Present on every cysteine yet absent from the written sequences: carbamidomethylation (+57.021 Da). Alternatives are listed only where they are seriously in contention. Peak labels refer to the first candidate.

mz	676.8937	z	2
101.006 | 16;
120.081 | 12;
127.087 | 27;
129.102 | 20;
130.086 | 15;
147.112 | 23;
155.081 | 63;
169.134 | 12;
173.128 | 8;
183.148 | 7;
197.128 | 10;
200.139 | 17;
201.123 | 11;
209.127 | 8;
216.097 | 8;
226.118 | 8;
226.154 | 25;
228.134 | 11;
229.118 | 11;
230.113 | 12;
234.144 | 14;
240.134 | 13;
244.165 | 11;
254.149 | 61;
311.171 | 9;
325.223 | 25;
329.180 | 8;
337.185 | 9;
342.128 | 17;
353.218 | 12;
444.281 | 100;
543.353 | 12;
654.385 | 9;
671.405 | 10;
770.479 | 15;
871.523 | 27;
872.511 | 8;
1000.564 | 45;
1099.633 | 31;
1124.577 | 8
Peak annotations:
mz,ion
127.087,a2
129.102,y1-H2O
130.086,y1-NH3
147.112,y1
155.081,b2
169.134,int PV-CO
173.128,int TV-CO
197.128,int PV
200.139,int VQ-CO
201.123,int TV
226.154,a3
228.134,int VQ
229.118,int VE
234.144,y2
254.149,b3
311.171,int TVQ-H2O
325.223,a4
329.180,int TVQ
353.218,b4
444.281,y4
543.353,y5
654.385,y6-NH3
671.405,y6
770.479,y7
871.523,y8
1000.564,y9
1099.633,y10
ID: GPVVETVQVPLSK
Assignment confidence: 99%
Modifications: none
Calculated monoisotopic mass: 1351.7711 Da
Error: +1.3 ppm
Organism: Homo sapiens
Residues the ladder does not order: G1-P2, P10-L11

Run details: The origin of the sample is Homo sapiens. Experimental condition: material: colorectal tissue, microdissected cells (FFPE); clinical group: adenoma. For these spectra the fragmentation method was HCD.